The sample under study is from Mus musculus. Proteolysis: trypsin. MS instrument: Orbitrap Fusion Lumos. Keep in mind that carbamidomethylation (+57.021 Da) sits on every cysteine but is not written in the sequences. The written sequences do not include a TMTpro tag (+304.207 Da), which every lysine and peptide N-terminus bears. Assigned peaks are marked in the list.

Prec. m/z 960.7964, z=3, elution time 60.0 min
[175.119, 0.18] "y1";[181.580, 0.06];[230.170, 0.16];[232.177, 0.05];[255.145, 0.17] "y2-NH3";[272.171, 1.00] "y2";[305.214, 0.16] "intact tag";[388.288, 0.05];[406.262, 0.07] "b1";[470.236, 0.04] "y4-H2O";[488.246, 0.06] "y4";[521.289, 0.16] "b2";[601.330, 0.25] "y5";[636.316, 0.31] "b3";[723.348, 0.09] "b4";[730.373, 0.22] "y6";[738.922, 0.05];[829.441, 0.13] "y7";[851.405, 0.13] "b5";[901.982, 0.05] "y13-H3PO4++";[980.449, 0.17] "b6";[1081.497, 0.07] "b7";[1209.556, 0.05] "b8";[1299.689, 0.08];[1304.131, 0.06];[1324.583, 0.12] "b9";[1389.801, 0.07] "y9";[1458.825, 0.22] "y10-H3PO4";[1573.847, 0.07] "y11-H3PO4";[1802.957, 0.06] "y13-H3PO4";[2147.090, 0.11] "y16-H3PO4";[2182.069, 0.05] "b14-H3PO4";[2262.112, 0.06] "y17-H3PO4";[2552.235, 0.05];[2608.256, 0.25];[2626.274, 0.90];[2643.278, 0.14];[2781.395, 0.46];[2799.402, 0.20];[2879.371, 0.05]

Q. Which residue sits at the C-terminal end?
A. Arginine [R].

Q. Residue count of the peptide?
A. Its length is 19 residues.

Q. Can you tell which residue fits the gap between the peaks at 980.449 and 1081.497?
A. Measured gap 101.048 versus residue mass 101.048: a match to threonine (T).

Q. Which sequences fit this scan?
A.
#1 TDDSQETQDS[Phospho]QKVELSEPR, 0.99

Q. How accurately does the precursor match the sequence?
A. m/z calculated: 960.7967. Resulting error: -0.3 ppm.